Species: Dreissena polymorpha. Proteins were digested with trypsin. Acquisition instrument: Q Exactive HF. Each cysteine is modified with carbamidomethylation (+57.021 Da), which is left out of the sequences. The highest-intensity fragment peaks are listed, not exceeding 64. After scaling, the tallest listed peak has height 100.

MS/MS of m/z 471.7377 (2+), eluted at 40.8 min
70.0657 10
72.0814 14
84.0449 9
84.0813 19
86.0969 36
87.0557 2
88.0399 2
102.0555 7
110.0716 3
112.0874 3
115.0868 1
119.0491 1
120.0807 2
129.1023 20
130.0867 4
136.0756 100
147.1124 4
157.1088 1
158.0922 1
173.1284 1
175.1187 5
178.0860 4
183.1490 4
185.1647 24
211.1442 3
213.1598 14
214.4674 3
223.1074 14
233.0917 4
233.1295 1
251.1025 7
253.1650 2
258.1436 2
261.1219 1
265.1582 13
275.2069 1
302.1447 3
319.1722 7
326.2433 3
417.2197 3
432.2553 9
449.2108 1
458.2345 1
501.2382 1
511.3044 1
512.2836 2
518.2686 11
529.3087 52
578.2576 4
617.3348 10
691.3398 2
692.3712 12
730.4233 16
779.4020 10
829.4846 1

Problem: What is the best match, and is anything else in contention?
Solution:
1. SYYPLSGR	98%

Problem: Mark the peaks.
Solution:
y1 175.1187
y3 319.1722
y4 432.2553
y5 529.3087
y5 2+ 265.1582
y6 692.3712
b2 251.1025
y1-H2O 157.1088
y1-NH3 158.0922
y3-NH3 302.1447
y5-NH3 512.2836
b2-H2O 233.0917
a2 223.1074
internal PL-CO 183.1490
internal PL 211.1442
internal YP-CO 233.1295
internal LSG 258.1436
internal YP 261.1219
P immonium 70.0657
L/I immonium 86.0969
R-NH3 immonium 112.0874
Y immonium 136.0756

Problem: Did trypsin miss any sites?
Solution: Zero.

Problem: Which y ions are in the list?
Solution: y1, y3, y4, y5 and y6.

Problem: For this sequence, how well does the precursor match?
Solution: Using the theoretical m/z of 471.7376, one obtains an error of +0.2 ppm.